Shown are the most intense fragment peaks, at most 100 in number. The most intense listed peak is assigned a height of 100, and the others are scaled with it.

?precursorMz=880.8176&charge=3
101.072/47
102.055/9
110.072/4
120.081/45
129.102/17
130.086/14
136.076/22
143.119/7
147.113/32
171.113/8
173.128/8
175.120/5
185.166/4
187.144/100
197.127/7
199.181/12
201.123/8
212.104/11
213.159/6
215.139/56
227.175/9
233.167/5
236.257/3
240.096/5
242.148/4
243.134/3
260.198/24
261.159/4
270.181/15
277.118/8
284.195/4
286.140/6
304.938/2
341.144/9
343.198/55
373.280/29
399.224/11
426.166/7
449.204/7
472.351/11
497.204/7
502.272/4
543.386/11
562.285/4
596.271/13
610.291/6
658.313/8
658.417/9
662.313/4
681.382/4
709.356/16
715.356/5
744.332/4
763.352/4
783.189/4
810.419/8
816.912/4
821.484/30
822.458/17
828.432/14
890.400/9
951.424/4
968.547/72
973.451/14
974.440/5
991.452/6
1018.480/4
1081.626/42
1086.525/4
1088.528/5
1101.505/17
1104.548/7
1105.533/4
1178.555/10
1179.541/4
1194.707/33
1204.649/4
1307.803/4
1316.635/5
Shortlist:
1. TIQPMGSLFEQTLLLFYDAVILK, 99%
PTMs: none
Chemical formula: C125H198N26O34S
Theoretical neutral mass: 2639.4284 Da
Precursor mass error: +1.0 ppm
Share of listed intensity explained: 78%
Taxon: Bacillus subtilis
Neutral mass: 2639.431 Da
Peaks accounted for:
ion	m/z
Q immonium	101.072
E immonium	102.055
F immonium	120.081
y1-H2O	129.102
y1-NH3	130.086
Y immonium	136.076
AV-CO internal	143.119
y1	147.113
AV internal	171.113
SL-CO internal	173.128
VI-CO internal	185.166
y3++	187.144
b2-H2O	197.127
LL-CO internal	199.181
SL internal	201.123
VI internal	213.159
b2	215.139
LL internal	227.175
LF-CO internal	233.167
IQ internal	242.148
y2	260.198
LF internal	261.159
FE internal	277.118
AVI internal	284.195
DAV internal	286.140
b3	343.198
y3	373.280
DAVI internal	399.224
FYD internal	426.166
YDAV internal	449.204
y4	472.351
FYDA internal	497.204
y5	543.386
y6	658.417
b7	715.356
b8-H2O	810.419
y7	821.484
b8	828.432
y8	968.547
y9	1081.626
b10-H2O	1086.525
b10	1104.548
y10	1194.707
y21-H2O++	1204.649
y11	1307.803
b12-NH3	1316.635

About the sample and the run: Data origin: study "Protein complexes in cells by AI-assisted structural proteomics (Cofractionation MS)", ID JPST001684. Material from Bacillus subtilis subsp. subtilis str. 168 was analysed. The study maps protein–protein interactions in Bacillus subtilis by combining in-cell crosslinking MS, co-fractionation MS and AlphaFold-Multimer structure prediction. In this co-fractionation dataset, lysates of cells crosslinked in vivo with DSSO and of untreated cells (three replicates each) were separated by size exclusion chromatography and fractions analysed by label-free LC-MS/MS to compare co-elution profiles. Conditions of this sample: strain: 168. Proteolysis was carried out with trypsin. Measurements were performed with Q Exactive as the instrument.